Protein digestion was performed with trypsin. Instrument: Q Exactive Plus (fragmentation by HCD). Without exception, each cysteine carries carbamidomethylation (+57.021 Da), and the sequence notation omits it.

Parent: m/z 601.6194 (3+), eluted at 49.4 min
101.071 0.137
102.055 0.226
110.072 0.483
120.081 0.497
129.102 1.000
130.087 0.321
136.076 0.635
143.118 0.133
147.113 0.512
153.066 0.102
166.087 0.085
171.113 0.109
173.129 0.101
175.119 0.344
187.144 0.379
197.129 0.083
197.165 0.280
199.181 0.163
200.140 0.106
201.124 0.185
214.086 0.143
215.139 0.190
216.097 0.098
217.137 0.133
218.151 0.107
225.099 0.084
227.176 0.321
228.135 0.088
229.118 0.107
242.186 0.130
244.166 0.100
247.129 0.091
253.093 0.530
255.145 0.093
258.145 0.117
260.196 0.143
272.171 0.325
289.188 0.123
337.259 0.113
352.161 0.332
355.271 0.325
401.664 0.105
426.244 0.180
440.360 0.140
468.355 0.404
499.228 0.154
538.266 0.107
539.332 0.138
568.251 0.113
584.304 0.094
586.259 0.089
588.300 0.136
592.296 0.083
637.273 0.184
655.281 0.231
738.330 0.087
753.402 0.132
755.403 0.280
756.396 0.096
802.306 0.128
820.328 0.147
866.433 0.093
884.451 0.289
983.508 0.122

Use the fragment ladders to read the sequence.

Given a precursor m/z of 601.6194 and a charge of 3+, the neutral mass equals 1801.836 Da.

Reading the y ions from the C-terminus, with water plus a proton (19.018) as the start:
y1 147.113: +128.095 = K
y2 218.151: +71.038 = A
y3 289.188: +71.037 = A
y4 426.244: +137.056 = H
y5 539.332: +113.088 = L/I
y7 755.403: +216.071 = possibly D + T, or E + S (order not shown)
y8 884.451: +129.048 = E
y9 983.508: +99.057 = V
The gap from the last y ion to the whole peptide (MH+) is 819.34, which corresponds to residues not identified by this step

For the b series, read from the N-terminus and start from a proton (1.007):
b2 253.093: +252.086 = possibly D + H (order not shown)
b3 352.161: +99.068 = V
b4 499.228: +147.067 = F
b5 586.259: +87.031 = S
b7 820.328: +234.069 = possibly M(+15.99) + S (order not shown)

These singly charged ions give only part of the sequence: {252.086}VFS{234.069}VE{216.071}LHAAK. Each L may be isoleucine.

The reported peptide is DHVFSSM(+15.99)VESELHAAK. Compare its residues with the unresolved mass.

252.086 = DH (calculated 252.086)
234.069 = SM(+15.99) (calculated 234.067)
216.071 = SE (calculated 216.075)
Whole peptide: calculated 1801.830 Da, measured 1801.836.

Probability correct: 0.99
Assignments:
mz,ion
102.055,imm E
110.072,imm H
120.081,imm F
129.102,y1-H2O
130.087,y1-NH3
147.113,y1
200.140,y2-H2O
201.124,y2-NH3
218.151,y2
225.099,a2
253.093,b2
289.188,y3
352.161,b3
401.664,b7-H2O++
426.244,y4
499.228,b4
539.332,y5
568.251,b10++
586.259,b5
655.281,b6-H2O
755.403,y7
802.306,b7-H2O
820.328,b7
866.433,y8-H2O
884.451,y8
983.508,y9